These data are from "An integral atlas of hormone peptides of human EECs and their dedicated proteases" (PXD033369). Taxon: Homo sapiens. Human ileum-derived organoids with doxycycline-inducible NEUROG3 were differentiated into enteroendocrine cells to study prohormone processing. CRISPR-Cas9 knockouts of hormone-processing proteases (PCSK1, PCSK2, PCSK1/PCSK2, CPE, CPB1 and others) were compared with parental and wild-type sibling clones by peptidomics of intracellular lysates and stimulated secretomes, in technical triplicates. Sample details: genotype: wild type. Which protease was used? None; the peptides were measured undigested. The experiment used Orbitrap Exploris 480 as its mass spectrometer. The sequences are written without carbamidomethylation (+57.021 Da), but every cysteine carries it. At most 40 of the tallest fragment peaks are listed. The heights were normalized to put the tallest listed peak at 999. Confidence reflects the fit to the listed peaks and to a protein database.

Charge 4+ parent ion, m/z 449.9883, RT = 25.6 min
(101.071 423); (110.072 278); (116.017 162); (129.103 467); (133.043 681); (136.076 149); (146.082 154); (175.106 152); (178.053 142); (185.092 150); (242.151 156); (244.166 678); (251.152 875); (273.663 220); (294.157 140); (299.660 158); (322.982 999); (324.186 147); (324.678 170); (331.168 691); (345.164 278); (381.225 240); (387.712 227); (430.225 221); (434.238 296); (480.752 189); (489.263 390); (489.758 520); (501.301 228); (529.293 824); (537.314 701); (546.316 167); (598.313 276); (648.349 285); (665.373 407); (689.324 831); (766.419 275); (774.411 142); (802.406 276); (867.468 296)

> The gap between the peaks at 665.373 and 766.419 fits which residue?
The difference is 101.046, which corresponds to threonine (T), residue mass 101.048.

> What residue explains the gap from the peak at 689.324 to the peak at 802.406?
A gap of 113.082 fits leucine or isoleucine (L/I), residue mass 113.084.

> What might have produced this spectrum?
{"LRCVCLQTTQGVHPK": "99%"}

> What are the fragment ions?
101.071 imm Q, 110.072 imm H, 129.103 y1-H2O, 133.043 imm C(cam), 242.151 LQ internal, 244.166 y2, 294.157 GVH internal, 324.678 y6-NH3^2, 345.164 b5^2, 381.225 y3, 430.225 b3, 434.238 y8^2, 489.263 y9-H2O^2, 489.758 y9-NH3^2, 529.293 b4, 537.314 y5, 648.349 y6-NH3, 665.373 y6, 689.324 b5, 766.419 y7, 774.411 a6, 802.406 b6, 867.468 y8

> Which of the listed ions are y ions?
y2, y3, y5, y6, y7 and y8.

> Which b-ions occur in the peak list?
b3, b4, b5 and b6.

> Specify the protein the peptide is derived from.
C-X-C motif chemokine 5 (CXCL5, P42830), residues 47 to 61.